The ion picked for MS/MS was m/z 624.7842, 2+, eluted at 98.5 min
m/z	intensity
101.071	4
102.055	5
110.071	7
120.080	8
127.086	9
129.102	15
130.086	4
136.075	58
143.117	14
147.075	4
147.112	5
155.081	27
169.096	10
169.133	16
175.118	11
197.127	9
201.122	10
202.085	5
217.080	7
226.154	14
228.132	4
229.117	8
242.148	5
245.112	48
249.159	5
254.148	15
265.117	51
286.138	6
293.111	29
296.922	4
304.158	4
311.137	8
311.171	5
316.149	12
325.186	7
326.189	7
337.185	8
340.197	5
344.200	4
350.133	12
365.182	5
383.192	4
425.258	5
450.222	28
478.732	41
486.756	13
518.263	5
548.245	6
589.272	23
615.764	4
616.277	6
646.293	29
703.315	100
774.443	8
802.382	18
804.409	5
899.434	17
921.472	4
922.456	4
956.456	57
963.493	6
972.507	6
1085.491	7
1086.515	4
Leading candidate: YEGPVGGPGMRE, probability 0.99
Mods: none
Elemental formula: C53H81N15O18S
Mass error: -5.3 ppm
Explained intensity: 63%
Cleavages seen: 8 of 11
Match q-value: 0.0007
Specificity: one end was not made by the enzyme
Order not fixed by the main ion series: P8-M10, R11-E12
Fragment assignments:
101.071	4	?
102.055	5	imm. E
110.071	7	?
120.080	8	?
127.086	9	internal GP-CO
129.102	15	?
130.086	4	?
136.075	58	imm. Y
143.117	14	?
147.075	4	?
147.112	5	?
155.081	27	internal GP
169.096	10	?
169.133	16	internal PV-CO
175.118	11	?
197.127	9	internal PV
201.122	10	?
202.085	5	?
217.080	7	?
226.154	14	?
228.132	4	?
229.117	8	?
242.148	5	?
245.112	48	?
249.159	5	?
254.148	15	internal GPV
265.117	51	a2
286.138	6	?
293.111	29	b2
296.922	4	?
304.158	4	y2
311.137	8	?
311.171	5	internal GPVG
316.149	12	?
325.186	7	?
326.189	7	?
337.185	8	?
340.197	5	?
344.200	4	?
350.133	12	b3
365.182	5	?
383.192	4	internal EGPV
425.258	5	?
450.222	28	y9^2+
478.732	41	y10^2+
486.756	13	?
518.263	5	?
548.245	6	?
589.272	23	y5
615.764	4	?
616.277	6	?
646.293	29	y6
703.315	100	y7
774.443	8	?
802.382	18	y8
804.409	5	?
899.434	17	y9
921.472	4	?
922.456	4	?
956.456	57	y10
963.493	6	?
972.507	6	?
1085.491	7	y11
1086.515	4	?

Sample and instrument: Digested with trypsin. Acquisition: HCD on Q Exactive.